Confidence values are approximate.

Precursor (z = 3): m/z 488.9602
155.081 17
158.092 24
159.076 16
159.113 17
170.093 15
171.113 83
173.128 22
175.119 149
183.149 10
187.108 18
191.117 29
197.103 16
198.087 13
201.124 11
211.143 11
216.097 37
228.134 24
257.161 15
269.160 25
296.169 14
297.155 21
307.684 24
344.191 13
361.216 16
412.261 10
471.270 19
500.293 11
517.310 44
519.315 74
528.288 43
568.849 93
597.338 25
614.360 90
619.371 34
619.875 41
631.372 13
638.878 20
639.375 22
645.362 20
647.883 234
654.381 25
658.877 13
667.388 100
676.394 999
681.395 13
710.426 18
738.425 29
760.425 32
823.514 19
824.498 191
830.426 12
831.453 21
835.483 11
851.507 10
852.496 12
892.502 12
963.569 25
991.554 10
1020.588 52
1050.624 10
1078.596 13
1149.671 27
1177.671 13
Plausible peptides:
#1 IGGTVGRPLPGVSVR, probability 99%
Formula: C64H113N21O18; Calculated monoisotopic mass: 1463.8572 Da; Precursor mass error: +1.0 ppm; Share of listed intensity explained: 85%; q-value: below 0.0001; Protein: Acyl-CoA synthetase (AMP-forming)/AMP-acid ligase II (matB, Q1LJK9); Position in protein: 323-337; Organism: Cupriavidus metallidurans; Observed mass: 1463.859 Da; Order taken from the database: G6-R7, G11-V12, S13-V14
Peak labels: 155.081 is int PG, 158.092 is y1-NH3, 159.076 is int GT, 159.113 is int VS-CO, 171.113 is b2, 173.128 is int TV-CO, 175.119 is y1, 183.149 is int PL-CO, 187.108 is int VS, 198.087 is int GGT-H2O, 201.124 is int TV, 211.143 is int PL, 216.097 is int GGT, 228.134 is b3, 257.161 is y2-NH3, 307.684 is y6²⁺, 344.191 is y3-NH3, 361.216 is y3, 517.310 is y5, 519.315 is y10²⁺, 568.849 is y11²⁺, 597.338 is y6-NH3, 614.360 is y6, 619.371 is y12²⁺, 619.875 is y12²⁺ 13C, 638.878 is y13-H2O²⁺, 639.375 is y13-NH3²⁺, 647.883 is y13²⁺, 667.388 is y14-H2O²⁺, 676.394 is y14²⁺, 710.426 is y7-NH3, 738.425 is b8, 823.514 is a9, 824.498 is y8, 851.507 is b9, 963.569 is y9-NH3, 1020.588 is y10-NH3

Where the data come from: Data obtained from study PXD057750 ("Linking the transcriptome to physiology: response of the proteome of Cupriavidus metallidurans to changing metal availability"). The sample derives from Cupriavidus metallidurans CH34. Sample details: medium: Tris-buffered mineral salt medium with sodium gluconate. Proteins were subjected to digestion with trypsin. MS/MS on Orbitrap Exploris 480, fragmentation by HCD.